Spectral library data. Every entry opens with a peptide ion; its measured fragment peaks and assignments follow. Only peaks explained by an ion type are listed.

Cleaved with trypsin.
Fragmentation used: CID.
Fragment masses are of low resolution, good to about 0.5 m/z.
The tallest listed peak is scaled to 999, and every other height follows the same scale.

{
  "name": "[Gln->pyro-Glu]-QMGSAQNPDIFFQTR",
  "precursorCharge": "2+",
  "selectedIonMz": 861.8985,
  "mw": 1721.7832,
  "msms": [[369.20,100,"b4-H2O"],[404.31,74,"y3"],[440.14,179,"b5-H2O"],[458.22,64,"b5"],[551.35,260,"y4"],[552.35,52,"y4+i"],[586.32,100,"b6"],[683.26,119,"b7-NH3"],[698.41,674,"y5"],[699.46,135,"y5+i"],[700.30,454,"b7"],[701.35,99,"b7+i"],[741.18,73,"y13(2+)"],[811.53,55,"y6"],[912.52,62,"b9"],[997.55,52,"a10"],[1005.66,77,"y8-H2O"],[1008.50,79,"b10-NH3"],[1023.62,999,"y8"],[1024.64,380,"y8+i"],[1025.48,418,"b10"],[1026.44,201,"b10+i"],[1119.76,46,"y9-H2O"],[1137.67,384,"y9"],[1138.73,148,"y9+i"],[1172.59,158,"b11"],[1173.58,79,"b11+i"],[1265.66,110,"y10"]]
}
Conf.: 99%

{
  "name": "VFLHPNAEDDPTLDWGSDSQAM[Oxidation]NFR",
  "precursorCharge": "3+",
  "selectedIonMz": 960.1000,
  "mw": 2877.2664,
  "msms": [[436.40,198,"y3"],[583.38,283,"y4"],[654.29,435,"y5"],[715.45,252,"y12(2+)"],[725.46,194,"b13(2+)"],[862.11,266,"y15-H2O(2+)"],[869.43,286,"y7"],[870.71,223,"y15(2+)"],[876.08,853,"b15(2+)"],[904.35,330,"b16(2+)"],[938.94,194,"b17-H2O(2+)"],[948.20,732,"b17(2+)"],[984.39,191,"y8"],[1005.39,309,"b18(2+)"],[1049.10,422,"b19(2+)"],[1104.03,199,"b20-H2O(2+)"],[1113.15,770,"b20(2+)"],[1128.50,664,"y10"],[1139.57,186,"b21-H2O(2+)"],[1148.58,559,"b21(2+)"],[1222.16,999,"b22(2+)"],[1279.06,589,"b23(2+)"],[1352.68,869,"b24(2+)"],[1449.70,180,"b13"]]
}
Conf.: 99%

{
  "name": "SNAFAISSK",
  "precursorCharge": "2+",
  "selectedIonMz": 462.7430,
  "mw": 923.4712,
  "msms": [[202.06,345,"b2"],[273.10,265,"b3"],[321.17,391,"y3"],[403.19,204,"b4-NH3"],[417.25,192,"y4-NH3"],[434.29,560,"y4"],[435.26,203,"y4+i"],[488.29,186,"y5-NH3"],[505.25,882,"y5"],[586.32,184,"b6-H2O"],[587.32,286,"b6-NH3"],[604.32,172,"b6"],[652.40,761,"y6"],[723.41,999,"y7"]]
}
Conf.: 99%

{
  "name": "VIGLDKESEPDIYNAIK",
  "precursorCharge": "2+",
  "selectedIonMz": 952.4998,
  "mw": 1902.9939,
  "msms": [[703.91,150,"y12(2+)"],[721.47,377,"y6"],[737.61,171,"b7-H2O"],[755.52,288,"b7"],[823.26,385,"b15(2+)"],[842.62,137,"b8"],[846.75,616,"y15(2+)"],[933.64,999,"y8"],[934.66,534,"y8+i"],[971.59,361,"b9"],[972.67,146,"b9+i"],[1149.66,566,"y10"],[1150.75,321,"y10+i"],[1183.67,151,"b11"],[1278.72,372,"y11"],[1296.80,161,"b12"],[1406.93,198,"y12"]]
}
Conf.: 99%

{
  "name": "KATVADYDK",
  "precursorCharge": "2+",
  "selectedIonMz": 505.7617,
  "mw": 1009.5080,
  "msms": [[283.08,77,"b3-H2O"],[425.23,175,"y3"],[471.28,93,"b5"],[497.04,999,"p-H2O(2+)"],[586.38,154,"b6"],[611.32,95,"y5"],[710.32,60,"y6"],[811.44,204,"y7"],[812.45,65,"y7+i"],[864.49,89,"b8"],[882.53,248,"y8"],[883.53,94,"y8+i"]]
}
Conf.: 99%